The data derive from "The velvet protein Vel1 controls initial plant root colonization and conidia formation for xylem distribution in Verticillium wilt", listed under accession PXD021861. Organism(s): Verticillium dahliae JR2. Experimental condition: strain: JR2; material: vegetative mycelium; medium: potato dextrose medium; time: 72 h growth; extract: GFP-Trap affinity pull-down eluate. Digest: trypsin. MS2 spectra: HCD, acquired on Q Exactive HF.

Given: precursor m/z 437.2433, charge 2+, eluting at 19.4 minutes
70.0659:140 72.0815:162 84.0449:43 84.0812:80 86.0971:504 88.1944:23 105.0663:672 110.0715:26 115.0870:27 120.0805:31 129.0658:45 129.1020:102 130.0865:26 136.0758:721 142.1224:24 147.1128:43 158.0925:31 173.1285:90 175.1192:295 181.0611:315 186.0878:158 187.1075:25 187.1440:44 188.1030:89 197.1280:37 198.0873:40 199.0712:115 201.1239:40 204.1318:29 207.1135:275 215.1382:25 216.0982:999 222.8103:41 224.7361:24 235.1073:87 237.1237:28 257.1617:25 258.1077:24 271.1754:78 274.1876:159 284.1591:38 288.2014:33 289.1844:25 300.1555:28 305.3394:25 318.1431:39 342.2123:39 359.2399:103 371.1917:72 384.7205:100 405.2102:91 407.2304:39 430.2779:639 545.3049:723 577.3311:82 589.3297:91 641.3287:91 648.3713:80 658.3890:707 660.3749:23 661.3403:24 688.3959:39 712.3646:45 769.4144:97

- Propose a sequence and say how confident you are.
  1. SQIDAALR (very high)

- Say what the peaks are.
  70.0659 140 unknown
72.0815 162 unknown
84.0449 43 Q-17 immonium
84.0812 80 unknown
86.0971 504 L/I immonium
88.1944 23 unknown
105.0663 672 unknown
110.0715 26 unknown
115.0870 27 unknown
120.0805 31 unknown
129.0658 45 unknown
129.1020 102 unknown
130.0865 26 unknown
136.0758 721 unknown
142.1224 24 unknown
147.1128 43 unknown
158.0925 31 y1-17
173.1285 90 unknown
175.1192 295 y1
181.0611 315 unknown
186.0878 158 unknown
187.1075 25 unknown
187.1440 44 unknown
188.1030 89 a2
197.1280 37 unknown
198.0873 40 b2-18
199.0712 115 b2-17
201.1239 40 unknown
204.1318 29 unknown
207.1135 275 unknown
215.1382 25 unknown
216.0982 999 b2
222.8103 41 unknown
224.7361 24 unknown
235.1073 87 unknown
237.1237 28 unknown
257.1617 25 unknown
258.1077 24 internal DAA
271.1754 78 y2-17
274.1876 159 unknown
284.1591 38 unknown
288.2014 33 y2
289.1844 25 unknown
300.1555 28 internal IDA
305.3394 25 unknown
318.1431 39 unknown
342.2123 39 y3-17
359.2399 103 y3
371.1917 72 internal IDAA
384.7205 100 y7-18(2+)
405.2102 91 unknown
407.2304 39 unknown
430.2779 639 y4
545.3049 723 y5
577.3311 82 unknown
589.3297 91 unknown
641.3287 91 unknown
648.3713 80 unknown
658.3890 707 y6
660.3749 23 unknown
661.3403 24 unknown
688.3959 39 unknown
712.3646 45 unknown
769.4144 97 y7-17

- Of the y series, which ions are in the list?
  y1, y2, y3, y4, y5 and y6.

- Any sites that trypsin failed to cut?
  Zero.